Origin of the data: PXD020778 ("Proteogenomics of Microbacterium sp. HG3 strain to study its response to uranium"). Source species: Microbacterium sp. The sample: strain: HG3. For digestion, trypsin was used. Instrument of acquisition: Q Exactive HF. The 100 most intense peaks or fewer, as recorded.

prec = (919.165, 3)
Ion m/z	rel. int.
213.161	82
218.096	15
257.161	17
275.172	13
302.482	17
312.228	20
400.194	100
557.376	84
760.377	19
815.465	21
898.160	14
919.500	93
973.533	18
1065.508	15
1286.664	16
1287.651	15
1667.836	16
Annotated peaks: b3 400.194; y5 557.376; int(LV) 213.161; int(LVV) 312.228; y2-NH3 257.161; b15 1667.836
Sequence: RQDGLTGENLVELLEM[Oxidation]RLDALVVR 0.60